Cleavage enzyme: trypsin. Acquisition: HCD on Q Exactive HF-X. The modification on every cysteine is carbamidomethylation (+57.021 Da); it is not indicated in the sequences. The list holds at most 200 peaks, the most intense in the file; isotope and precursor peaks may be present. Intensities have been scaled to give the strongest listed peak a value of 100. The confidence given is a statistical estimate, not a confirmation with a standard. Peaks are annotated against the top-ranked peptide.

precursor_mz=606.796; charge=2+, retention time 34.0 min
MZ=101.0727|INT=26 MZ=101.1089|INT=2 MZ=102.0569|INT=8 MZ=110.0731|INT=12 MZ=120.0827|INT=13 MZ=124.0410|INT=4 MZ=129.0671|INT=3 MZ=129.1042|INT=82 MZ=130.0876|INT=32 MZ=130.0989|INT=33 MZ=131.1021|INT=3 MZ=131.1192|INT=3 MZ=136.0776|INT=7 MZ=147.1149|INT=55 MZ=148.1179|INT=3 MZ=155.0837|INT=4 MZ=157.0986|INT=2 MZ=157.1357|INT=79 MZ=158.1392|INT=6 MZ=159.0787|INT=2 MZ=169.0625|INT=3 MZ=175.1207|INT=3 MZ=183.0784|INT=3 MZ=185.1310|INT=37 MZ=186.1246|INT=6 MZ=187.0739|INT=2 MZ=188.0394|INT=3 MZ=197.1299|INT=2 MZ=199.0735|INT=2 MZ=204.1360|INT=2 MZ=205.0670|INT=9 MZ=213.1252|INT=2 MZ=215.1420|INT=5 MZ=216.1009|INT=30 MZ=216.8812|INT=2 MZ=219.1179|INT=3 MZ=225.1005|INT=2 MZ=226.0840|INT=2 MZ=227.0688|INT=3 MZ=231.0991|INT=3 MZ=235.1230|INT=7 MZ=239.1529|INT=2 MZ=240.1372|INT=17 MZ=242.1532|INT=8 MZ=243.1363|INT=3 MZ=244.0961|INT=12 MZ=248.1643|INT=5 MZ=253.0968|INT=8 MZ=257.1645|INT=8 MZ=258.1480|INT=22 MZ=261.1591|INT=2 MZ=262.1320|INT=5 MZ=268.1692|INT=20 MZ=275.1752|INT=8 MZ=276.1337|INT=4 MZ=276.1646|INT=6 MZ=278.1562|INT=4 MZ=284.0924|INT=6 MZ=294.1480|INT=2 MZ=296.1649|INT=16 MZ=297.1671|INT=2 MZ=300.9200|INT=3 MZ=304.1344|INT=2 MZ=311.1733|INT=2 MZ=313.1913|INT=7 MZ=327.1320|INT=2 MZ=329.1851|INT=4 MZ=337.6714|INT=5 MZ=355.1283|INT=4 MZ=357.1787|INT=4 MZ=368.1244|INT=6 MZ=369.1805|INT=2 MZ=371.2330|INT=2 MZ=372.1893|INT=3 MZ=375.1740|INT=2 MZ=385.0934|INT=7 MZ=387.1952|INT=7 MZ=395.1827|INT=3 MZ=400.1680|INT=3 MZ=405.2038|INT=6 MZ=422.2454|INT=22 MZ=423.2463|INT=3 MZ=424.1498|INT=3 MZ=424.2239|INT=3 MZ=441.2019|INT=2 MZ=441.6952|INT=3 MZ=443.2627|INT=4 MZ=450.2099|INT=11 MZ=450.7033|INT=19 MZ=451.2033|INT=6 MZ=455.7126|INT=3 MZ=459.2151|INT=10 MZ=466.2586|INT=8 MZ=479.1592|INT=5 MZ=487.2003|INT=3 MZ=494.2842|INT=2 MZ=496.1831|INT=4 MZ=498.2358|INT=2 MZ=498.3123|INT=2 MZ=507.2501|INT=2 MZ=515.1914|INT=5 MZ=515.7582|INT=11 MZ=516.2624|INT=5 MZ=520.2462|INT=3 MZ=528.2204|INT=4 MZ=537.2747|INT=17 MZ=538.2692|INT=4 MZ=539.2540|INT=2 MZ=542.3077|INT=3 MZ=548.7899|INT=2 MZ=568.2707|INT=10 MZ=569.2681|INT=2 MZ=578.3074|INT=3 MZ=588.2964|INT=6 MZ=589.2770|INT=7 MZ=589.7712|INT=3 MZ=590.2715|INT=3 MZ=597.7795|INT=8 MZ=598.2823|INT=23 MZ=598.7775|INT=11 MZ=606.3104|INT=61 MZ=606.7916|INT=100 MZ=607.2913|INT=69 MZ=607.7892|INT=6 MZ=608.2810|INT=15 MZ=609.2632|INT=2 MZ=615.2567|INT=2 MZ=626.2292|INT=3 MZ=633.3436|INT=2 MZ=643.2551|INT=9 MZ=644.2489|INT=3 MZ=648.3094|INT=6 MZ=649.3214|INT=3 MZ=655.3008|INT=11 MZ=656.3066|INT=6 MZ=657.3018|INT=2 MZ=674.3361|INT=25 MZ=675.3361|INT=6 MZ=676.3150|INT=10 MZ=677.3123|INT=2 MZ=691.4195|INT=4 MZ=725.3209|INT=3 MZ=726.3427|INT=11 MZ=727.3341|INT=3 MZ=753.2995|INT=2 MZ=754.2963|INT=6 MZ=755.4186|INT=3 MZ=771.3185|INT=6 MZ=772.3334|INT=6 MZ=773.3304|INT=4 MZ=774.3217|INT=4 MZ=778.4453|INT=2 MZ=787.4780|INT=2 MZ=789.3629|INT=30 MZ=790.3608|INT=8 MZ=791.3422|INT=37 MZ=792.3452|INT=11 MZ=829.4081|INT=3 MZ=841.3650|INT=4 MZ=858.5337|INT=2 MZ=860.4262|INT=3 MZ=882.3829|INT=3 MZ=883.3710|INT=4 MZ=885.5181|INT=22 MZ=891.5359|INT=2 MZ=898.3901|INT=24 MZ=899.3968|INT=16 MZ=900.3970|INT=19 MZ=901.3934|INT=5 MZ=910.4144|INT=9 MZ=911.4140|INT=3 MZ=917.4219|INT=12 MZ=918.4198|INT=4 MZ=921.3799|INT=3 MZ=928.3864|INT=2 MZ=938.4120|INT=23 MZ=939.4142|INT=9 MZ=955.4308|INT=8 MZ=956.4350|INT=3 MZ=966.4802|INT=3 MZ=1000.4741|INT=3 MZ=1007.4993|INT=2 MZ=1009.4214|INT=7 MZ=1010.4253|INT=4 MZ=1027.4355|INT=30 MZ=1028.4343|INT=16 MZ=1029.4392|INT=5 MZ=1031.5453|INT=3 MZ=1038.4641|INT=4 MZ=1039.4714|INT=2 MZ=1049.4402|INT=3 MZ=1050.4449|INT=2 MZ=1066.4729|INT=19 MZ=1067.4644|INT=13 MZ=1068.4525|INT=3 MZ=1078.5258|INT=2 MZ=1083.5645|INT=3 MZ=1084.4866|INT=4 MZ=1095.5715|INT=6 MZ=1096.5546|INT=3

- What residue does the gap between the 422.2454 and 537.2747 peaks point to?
  Delta = 115.0293; match: aspartate (D) (residue mass 115.0269).

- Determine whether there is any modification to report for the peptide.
  Yes, specifically cyclisation to pyroglutamate on the N-terminus.

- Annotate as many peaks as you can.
  parent^2 606.7916
y1-H2O 129.1042
parent^2+i 607.2913
y1 147.1149
b7 791.3422
y1-NH3 130.0876
int QD-CO 216.1009
y6 789.3629
imm Q 101.0727
y5 674.3361
b8 938.4120
parent-NH3^2 598.2823
y3 422.2454
y2-NH3 258.1480
a3 268.1692
y7-NH3^2 450.7033
y7-NH3 900.3970
b9 1066.4729
y4 537.2747
b3 296.1649
imm F 120.0827
imm H 110.0731
y7 917.4219
int QD 244.0961
y8^2 515.7582
y7-H2O^2 450.2099
b7+i 792.3452
b6 676.3150
y7^2 459.2151
a8 910.4144
b8+i 939.4142
y2-H2O 257.1645
y6+i 790.3608
int IQ 242.1532
int DH 253.0968
y2 275.1752
int AIQ 313.1913
y7-NH3^2+i 451.2033
parent^2+2i 607.7892
y5+i 675.3361
int DHD 368.1244
y6-NH3 772.3334
y7-NH3+i 901.3934
y5^2 337.6714
y8^2+i 516.2624
int DHDF 515.1914
int IQD 357.1787
a2 155.0837
y6-NH3+i 773.3304
b7-NH3 774.3217
int QDHD 496.1831
y7+i 918.4198
b3-H2O 278.1562
y3+i 423.2463
b9-NH3 1049.4402
y6^2 395.1827
b2 183.0784
a8+i 911.4140
y1+i 148.1179
int HDF 400.1680
b8-NH3 921.3799
y4-NH3 520.2462
b4 424.2239
imm K 101.1089
b6+i 677.3123
y5-NH3 657.3018
b3+i 297.1671
b5 539.2540
y8-NH3^2 507.2501
int DH-CO 225.1005
b9-NH3+i 1050.4449

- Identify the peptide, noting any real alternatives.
  (pyro)-QAIQDHDFQK
Est. probability: 0.99
Probable co-eluting peptide: ALEGDASYEEK, 2+, precursor 606.28. Ions: b2 185.1310, y3 405.2038, y4 568.2707, y5 655.3008, y6 726.3427, y7 841.3650, y8 898.3901, y9 1027.4355